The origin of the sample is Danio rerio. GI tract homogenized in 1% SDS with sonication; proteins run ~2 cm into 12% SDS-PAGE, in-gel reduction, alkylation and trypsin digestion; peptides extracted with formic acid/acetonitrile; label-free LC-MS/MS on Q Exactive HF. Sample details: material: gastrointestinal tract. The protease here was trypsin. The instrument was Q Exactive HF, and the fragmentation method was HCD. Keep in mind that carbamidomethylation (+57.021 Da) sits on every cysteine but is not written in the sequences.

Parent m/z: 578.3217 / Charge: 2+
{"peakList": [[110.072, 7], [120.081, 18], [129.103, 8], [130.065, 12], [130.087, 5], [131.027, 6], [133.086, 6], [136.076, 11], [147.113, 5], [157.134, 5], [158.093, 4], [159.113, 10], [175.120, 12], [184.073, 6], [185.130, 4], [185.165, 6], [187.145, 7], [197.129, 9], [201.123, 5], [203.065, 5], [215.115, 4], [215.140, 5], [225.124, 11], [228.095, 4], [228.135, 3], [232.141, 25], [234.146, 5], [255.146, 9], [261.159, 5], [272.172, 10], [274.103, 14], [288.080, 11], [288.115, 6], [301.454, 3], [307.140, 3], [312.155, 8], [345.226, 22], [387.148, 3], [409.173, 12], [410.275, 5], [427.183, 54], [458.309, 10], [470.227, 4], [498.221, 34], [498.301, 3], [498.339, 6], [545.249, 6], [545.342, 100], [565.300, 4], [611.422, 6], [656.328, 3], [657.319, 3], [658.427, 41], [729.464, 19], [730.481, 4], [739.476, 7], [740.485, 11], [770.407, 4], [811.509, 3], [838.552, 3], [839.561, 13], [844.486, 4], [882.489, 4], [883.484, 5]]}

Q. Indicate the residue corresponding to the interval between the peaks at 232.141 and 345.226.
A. Observed difference: 113.085. Matching residue: leucine or isoleucine (L/I). Residue mass: 113.084.

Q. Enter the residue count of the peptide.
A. Its length is 11 residues.

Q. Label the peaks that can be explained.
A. 175.120 (y1 +R) | 232.141 (y2 +G) | 345.226 (y3 +I) | 458.309 (y4 +I) | 545.342 (y5 +S) | 658.427 (y6 +I) | 729.464 (y7 +A) | 844.486 (y8 +D) | 225.124 (b2 +(pyro)-QL) | 312.155 (b3 +S) | 427.183 (b4 +D) | 498.221 (b5 +A) | 158.093 (y1-NH3) | 215.115 (y2-NH3) | 409.173 (b4-H2O) | 197.129 (a2) | 470.227 (a5) | 157.134 (int(AI-CO)) | 185.130 (int(AI)) | 201.123 (int(LS)) | 203.065 (int(SD)) | 274.103 (int(SDA))

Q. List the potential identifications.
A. (pyro)-QLSDAISIIGR - confident, 99%

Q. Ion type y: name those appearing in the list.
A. y1, y2, y3, y4, y5, y6, y7 and y8.

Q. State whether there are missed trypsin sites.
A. No.

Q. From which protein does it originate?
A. Exportin-2 (cse1l, Q7SZC2), residues 110 to 120.

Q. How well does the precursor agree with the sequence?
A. The mass error is -0.6 ppm, as the calculated m/z is 578.3220.